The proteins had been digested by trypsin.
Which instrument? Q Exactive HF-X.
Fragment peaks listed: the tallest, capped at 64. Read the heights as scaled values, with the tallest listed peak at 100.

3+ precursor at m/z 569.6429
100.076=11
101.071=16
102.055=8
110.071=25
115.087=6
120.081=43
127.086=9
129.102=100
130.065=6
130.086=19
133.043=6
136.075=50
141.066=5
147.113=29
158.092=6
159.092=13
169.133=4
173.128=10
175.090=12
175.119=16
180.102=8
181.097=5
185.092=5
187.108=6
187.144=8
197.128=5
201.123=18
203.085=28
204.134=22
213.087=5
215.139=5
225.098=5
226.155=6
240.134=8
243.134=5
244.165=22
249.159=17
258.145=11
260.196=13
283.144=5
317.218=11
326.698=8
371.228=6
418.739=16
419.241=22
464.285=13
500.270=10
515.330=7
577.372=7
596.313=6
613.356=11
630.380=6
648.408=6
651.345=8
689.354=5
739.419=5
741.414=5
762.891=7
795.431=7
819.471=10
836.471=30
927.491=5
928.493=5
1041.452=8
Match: KELELQM[+15.9949]GNALFIGK
Estimated probability: 99%
Molecular formula: C76H127N19O23S
Mass error: -0.2 ppm
Explained intensity: 41%
Backbone bonds with an ion: 12 of 14
Measured neutral mass: 1705.907 Da
What each peak is:
147.113	y1
204.134	y2
317.218	y3
464.285	y4
577.372	y5
648.408	y6
819.471	y8
258.145	b2
371.228	b3
500.270	b4
613.356	b5
741.414	b6
129.102	y1-H2O
130.086	y1-NH3
187.108	y2-NH3
240.134	b2-H2O
101.071	Imm-Q
102.055	Imm-E
120.081	Imm-F